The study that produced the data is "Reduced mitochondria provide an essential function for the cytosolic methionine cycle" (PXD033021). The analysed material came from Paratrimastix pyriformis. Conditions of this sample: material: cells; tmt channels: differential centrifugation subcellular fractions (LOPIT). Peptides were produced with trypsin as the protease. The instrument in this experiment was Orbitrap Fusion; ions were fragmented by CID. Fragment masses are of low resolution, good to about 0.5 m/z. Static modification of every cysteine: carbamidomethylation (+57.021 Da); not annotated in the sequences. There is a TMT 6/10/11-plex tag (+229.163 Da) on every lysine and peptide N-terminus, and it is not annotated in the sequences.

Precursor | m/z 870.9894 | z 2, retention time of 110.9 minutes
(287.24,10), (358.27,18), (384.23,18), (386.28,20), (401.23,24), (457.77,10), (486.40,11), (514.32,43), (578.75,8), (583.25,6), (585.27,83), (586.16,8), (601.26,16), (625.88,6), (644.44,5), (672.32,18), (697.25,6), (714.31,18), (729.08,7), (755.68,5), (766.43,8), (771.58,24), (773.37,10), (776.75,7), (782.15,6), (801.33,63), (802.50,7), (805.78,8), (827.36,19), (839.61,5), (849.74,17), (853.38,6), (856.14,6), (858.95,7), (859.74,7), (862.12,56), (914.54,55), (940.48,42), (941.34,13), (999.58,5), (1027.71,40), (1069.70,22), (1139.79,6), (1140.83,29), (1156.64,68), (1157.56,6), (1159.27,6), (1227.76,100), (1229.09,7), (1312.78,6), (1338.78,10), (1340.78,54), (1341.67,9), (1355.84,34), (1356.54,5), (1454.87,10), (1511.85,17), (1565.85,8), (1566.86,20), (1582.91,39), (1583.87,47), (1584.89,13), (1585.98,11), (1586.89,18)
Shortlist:
  GVQSAELLEALPER | high
Modified residues: only the fixed ones | Chemical formula: C73[13C]4H130N19[15N]O25 | Calculated mass: 1739.9621 Da | Neutral mass: 1739.964 Da | Order taken from the database: A10-L11, P12-E13
Explained peaks:
287.24: b1
358.27: a2
384.23: y3-NH3
386.28: b2
401.23: y3
486.40: a3
514.32: y4 or b3
583.25: b4-H2O
585.27: y5
586.16: y5 M+1
601.26: b4
644.44: a5
672.32: b5
697.25: y6-NH3
714.31: y6
773.37: a6
801.33: b6
802.50: b6 M+1
827.36: y7
862.12: precursor-H2O^2
914.54: b7
940.48: y8
941.34: y8 M+1
999.58: a8
1027.71: b8
1069.70: y9
1139.79: b9-NH3
1140.83: y10
1156.64: b9
1157.56: b9 M+1
1227.76: y11
1312.78: a11
1338.78: y12-NH3
1340.78: b11
1341.67: b11 M+1
1355.84: y12
1454.87: y13
1566.86: b13